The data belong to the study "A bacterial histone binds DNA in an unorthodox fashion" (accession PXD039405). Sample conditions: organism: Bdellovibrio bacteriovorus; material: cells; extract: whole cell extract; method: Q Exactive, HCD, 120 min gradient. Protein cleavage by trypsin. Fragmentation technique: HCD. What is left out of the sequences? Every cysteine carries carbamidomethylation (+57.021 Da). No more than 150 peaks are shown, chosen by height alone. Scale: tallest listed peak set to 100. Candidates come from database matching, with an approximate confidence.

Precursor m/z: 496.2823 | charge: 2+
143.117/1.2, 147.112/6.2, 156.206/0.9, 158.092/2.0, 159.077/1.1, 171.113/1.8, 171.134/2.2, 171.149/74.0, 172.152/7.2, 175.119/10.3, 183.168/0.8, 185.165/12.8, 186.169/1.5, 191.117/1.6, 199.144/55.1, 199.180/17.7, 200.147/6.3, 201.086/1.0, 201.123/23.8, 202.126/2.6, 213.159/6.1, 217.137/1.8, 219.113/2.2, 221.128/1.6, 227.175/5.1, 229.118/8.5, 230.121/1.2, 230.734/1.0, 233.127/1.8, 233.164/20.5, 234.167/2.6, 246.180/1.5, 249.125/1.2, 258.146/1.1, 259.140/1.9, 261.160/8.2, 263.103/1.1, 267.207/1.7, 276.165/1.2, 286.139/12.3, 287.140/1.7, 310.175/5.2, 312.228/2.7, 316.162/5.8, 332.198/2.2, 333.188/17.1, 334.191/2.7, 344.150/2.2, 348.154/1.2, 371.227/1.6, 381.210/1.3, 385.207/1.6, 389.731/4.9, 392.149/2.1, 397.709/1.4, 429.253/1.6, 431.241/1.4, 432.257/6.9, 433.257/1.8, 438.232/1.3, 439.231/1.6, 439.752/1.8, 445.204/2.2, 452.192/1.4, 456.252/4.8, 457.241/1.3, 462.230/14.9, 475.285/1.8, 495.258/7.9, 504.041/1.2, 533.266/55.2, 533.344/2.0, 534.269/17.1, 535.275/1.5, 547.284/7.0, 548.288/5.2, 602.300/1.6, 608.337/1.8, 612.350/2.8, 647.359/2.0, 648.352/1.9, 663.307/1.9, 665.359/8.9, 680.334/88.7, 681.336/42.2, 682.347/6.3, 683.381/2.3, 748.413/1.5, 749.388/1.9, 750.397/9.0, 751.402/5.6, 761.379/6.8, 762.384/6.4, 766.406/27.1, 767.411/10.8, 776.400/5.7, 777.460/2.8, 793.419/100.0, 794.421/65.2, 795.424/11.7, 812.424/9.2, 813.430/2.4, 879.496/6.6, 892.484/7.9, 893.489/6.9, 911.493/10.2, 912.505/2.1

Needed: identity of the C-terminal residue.
R, that is, arginine.

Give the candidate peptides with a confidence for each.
{"VVIFAEGTR": 0.99}

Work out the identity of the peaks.
158.09 = y1-NH3, 159.08 = int GT, 171.15 = a2, 172.15 = a2 13C, 175.12 = y1, 185.17 = int VI-CO, 186.17 = int VI-CO 13C, 191.12 = int FA-CO, 199.14 = b2, 200.15 = b2 13C, 201.09 = int AE, 213.16 = int VI, 219.11 = int FA, 233.16 = int IF-CO, 234.17 = int IF-CO 13C, 259.14 = y2-NH3, 261.16 = int IF, 276.17 = y2, 312.23 = b3, 316.16 = y3-NH3, 332.20 = int IFA, 333.19 = y3, 334.19 = y3 13C, 348.15 = int FAE, 438.23 = y8-NH3²⁺, 445.20 = y4-NH3, 462.23 = y4, 533.27 = y5, 534.27 = y5 13C, 535.28 = y5 13C2, 663.31 = y6-NH3, 680.33 = y6, 681.34 = y6 13C, 776.40 = y7-NH3, 793.42 = y7, 794.42 = y7 13C, 795.42 = y7 13C2, 892.48 = y8, 893.49 = y8 13C
Likely co-fragmented peptide: ILTGLGGAYK (2+), giving 147.11 = y1, 227.18 = b2, 310.18 = y2, 381.21 = y3, 495.26 = y5, 608.34 = y6, 665.36 = y7, 766.41 = y8, 879.50 = y9